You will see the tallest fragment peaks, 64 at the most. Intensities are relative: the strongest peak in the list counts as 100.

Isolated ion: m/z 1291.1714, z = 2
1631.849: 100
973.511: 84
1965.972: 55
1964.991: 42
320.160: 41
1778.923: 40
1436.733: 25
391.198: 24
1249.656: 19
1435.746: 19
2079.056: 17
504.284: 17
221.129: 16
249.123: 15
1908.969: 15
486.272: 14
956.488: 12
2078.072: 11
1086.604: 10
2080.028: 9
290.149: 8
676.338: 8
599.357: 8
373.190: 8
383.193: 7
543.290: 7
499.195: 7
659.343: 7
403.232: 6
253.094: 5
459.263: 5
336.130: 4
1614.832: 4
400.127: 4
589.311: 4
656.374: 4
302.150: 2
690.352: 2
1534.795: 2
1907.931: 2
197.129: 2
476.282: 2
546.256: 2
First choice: TFAALLGEFPVGEYIPSLSWIDR, secure
Formula: C123H181N27O34 | Monoisotopic mass: 2580.3264 Da | Error: +0.7 ppm | Bond coverage: 17 of 22 | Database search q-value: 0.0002 | Measured neutral mass: 2580.328 Da | Residues whose order the peaks leave open: T1-F2, G12-E13, P16-L18, D22-R23
Peak labels: 290.149 is y2; 403.232 is y3; 589.311 is y4; 676.338 is y5; 973.511 is y8; 1086.604 is y9; 1249.656 is y10; 1435.746 is y12; 1534.795 is y13; 1631.849 is y14; 1778.923 is y15; 1907.931 is y16; 1964.991 is y17; 2078.072 is y18; 249.123 is b2; 320.160 is b3; 391.198 is b4; 504.284 is b5; 956.488 is y8-NH3; 1614.832 is y14-NH3; 302.150 is b3-H2O; 373.190 is b4-H2O; 486.272 is b5-H2O; 599.357 is b6-H2O; 656.374 is b7-H2O; 221.129 is a2; 197.129 is internal PV; 383.193 is internal PVGE; 546.256 is internal PVGEY; 659.343 is internal PVGEYI

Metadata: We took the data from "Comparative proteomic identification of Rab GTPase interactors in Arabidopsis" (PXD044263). Source organism: Arabidopsis thaliana. The sample: strain: Col-0; material: roots; treatment: naphthyl acetic acid; dose: 5 µM; time: 3 days after treatment (17 days growth); medium: 0.3x Murashige and Skoog, 1% sucrose, liquid; extract: anti-GFP co-immunoprecipitation of crosslinked microsomes. Protease for the digest: trypsin. The spectra were recorded on Q Exactive.